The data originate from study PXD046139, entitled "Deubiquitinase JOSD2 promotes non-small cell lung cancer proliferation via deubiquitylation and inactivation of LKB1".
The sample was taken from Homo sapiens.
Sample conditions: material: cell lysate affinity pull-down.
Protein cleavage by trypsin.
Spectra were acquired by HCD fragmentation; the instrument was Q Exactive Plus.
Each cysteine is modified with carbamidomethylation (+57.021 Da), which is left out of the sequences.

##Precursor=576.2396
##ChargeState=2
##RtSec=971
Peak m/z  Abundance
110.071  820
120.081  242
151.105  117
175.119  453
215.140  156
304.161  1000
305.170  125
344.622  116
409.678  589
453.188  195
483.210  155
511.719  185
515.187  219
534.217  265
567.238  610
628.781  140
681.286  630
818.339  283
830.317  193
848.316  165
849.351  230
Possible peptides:
1) EGFHFDDER | 0.99
Modified residues: none
Elemental formula: C50H66N14O18
Explained intensity: 87%
Observed mass: 1150.465 Da
Explained peaks: y1 (175.119); y2 (304.161); y4 (534.217); y5 (681.286); y6 (818.339); y6++ (409.678); y7++ (483.210); y8++ (511.719); b7 (848.316); b4-H2O (453.188); b7-H2O (830.317); precursor-H2O++ (567.238); internal HFDD (515.187); imm H (110.071); imm F (120.081)